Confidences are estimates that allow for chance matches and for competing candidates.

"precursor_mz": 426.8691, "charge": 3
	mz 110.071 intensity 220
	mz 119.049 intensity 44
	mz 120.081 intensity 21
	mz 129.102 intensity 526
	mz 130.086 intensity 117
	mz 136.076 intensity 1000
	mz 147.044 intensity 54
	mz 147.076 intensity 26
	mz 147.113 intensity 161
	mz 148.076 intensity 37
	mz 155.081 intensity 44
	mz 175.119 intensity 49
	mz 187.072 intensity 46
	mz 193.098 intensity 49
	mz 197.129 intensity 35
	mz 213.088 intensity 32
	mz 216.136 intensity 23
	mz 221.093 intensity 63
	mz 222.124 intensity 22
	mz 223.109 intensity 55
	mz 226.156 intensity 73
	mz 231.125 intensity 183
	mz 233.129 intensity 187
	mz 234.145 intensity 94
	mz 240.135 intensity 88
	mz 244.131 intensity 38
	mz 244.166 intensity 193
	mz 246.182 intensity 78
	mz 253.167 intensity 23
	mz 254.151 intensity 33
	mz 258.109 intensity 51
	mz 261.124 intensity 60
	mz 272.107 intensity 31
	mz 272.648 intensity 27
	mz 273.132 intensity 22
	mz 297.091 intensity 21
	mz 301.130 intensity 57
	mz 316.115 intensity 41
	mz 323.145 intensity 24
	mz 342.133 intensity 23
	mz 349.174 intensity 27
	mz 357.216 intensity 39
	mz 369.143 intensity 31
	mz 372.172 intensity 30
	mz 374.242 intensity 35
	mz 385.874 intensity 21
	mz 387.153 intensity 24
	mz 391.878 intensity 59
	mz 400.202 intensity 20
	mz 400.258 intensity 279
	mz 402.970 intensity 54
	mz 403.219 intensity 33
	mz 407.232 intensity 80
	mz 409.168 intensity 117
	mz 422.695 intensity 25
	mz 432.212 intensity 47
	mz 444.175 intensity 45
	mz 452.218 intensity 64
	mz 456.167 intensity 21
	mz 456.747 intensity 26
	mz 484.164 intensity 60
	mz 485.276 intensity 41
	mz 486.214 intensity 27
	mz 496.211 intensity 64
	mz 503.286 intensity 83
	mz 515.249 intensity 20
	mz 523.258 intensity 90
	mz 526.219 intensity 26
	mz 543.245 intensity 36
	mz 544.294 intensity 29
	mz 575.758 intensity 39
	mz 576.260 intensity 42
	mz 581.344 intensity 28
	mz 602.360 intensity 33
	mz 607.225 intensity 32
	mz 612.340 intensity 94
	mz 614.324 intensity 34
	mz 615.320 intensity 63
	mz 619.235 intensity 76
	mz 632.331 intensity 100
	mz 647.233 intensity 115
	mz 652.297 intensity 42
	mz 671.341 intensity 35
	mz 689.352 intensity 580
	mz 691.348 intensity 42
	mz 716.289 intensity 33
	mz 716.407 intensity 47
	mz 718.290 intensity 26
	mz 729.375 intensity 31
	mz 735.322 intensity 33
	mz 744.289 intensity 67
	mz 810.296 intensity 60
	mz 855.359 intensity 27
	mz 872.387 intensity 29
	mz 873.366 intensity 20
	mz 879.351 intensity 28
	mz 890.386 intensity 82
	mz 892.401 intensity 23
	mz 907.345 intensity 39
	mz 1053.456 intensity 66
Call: KPYC(cm)NAHYPK
Match probability: 0.99
Modified residues: carboxymethylation on C4; Monoisotopic mass: 1277.5863 Da; Precursor mass error: -0.6 ppm; Explained intensity: 40%; Residues whose order the peaks leave open: none
Ion assignments:
mz,ion
147.11,y1
244.17,y2
407.23,y3
544.29,y4
272.65,y4^2+
615.32,y5
729.38,y6
890.39,y7
1053.46,y8
575.76,y9^2+
226.16,b2
735.32,b6
872.39,b7
129.10,y1-H2O
130.09,y1-NH3
873.37,y7-NH3
718.29,b6-NH3
855.36,b7-NH3
372.17,AHY internal
484.16,C(cm)NAH internal
486.21,NAHY internal
607.23,PYC(cm)NA internal
110.07,Imm-H
136.08,Imm-Y
576.26,y9^2+ isotope

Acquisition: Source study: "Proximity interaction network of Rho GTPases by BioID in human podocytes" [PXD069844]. The sample material stems from Homo sapiens. Experimental condition: material: immortalized podocytes, streptavidin pulldown; treatment: BioID bait Rac1; genotype: wild type. Protein cleavage by trypsin. Data were collected on Orbitrap Fusion.